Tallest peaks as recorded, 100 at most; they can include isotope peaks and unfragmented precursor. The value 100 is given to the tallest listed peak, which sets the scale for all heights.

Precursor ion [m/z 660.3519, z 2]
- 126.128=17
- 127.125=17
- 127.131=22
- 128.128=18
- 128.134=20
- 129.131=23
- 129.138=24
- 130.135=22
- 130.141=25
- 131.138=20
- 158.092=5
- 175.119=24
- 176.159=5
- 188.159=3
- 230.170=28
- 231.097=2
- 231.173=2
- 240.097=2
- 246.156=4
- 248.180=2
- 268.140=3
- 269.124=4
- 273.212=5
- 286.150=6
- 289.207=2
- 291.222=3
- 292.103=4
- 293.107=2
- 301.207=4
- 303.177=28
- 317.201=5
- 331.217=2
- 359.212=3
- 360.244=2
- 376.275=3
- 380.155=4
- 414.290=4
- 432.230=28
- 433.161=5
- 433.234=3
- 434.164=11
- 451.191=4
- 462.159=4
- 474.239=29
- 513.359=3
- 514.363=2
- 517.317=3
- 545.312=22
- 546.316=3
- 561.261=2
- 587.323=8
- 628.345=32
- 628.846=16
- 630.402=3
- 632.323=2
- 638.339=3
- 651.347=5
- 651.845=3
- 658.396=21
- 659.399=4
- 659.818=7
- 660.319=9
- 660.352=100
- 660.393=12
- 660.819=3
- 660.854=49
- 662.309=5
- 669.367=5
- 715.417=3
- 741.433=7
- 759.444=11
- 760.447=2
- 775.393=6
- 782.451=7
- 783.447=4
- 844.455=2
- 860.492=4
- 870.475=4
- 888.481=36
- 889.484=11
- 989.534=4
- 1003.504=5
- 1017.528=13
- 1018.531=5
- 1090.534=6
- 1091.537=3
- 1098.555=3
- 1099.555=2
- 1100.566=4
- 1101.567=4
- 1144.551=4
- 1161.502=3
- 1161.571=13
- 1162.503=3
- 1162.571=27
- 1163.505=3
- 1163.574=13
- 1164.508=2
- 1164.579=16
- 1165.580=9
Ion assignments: y1+ = 175.119; y2+ = 303.177; y4+ = 561.261; y5+ = 662.309; y6+ = 775.393; y8+ = 1003.504; b1+ = 317.201; b2+ = 432.230; b3+ = 545.312; b4+ = 658.396; b5+ = 759.444; b6+ = 888.481; b7+ = 1017.528; y1-NH3+ = 158.092; y2-NH3+ = 286.150; b5-H2O+ = 741.433; b6-H2O+ = 870.475; a1+ = 289.207; a3+ = 517.317; a4+ = 630.402; a6+ = 860.492; a7+ = 989.534; precursor-H2O++ = 651.347; precursor++ = 660.352; int(TE) = 231.097; cleaved tag = 230.170; tag reporter = 126.128; tag reporter = 127.125; tag reporter = 127.131; tag reporter = 128.128; tag reporter = 128.134; tag reporter = 129.131; tag reporter = 129.138; tag reporter = 130.135; tag reporter = 130.141; tag reporter = 131.138; cleaved tag 13C = 231.173; b2+ 13C = 433.234; b3+ 13C = 546.316; precursor-H2O++ 13C = 651.845; b4+ 13C = 659.399; precursor++ 13C = 660.854; b5+ 13C = 760.447; b6+ 13C = 889.484; b7+ 13C = 1018.531
Leading candidate: [TMT6plex]-SDLLTEEQR (confidence 99%)
Modifications: a TMT 6/10/11-plex tag on the N-terminus
Molecular formula: C52[13C]4H95N14[15N]O21
Monoisotopic mass: 1318.6931 Da
Mass error: -3.0 ppm
Matched intensity: 66%
Cleavages seen: 8 of 8
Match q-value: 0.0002
Source protein: Large subunit GTPase 1 homolog (Ns3, Q9W590)
Protein positions: 215-223
Protein's organism: Drosophila melanogaster
Observed mass: 1318.689 Da

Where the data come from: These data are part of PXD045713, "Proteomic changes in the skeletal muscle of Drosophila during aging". Biological source: Drosophila melanogaster. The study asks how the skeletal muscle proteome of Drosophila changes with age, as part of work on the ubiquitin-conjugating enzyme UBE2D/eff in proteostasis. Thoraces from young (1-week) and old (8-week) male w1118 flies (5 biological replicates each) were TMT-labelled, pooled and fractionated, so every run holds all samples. Recorded for this sample: run type: fraction series; strain: w1118; material: thorax (skeletal muscle), male; mixed conditions: age 1 week and 8 weeks; fraction: 1. Cleavage enzyme: trypsin. Acquisition: HCD on Orbitrap Fusion.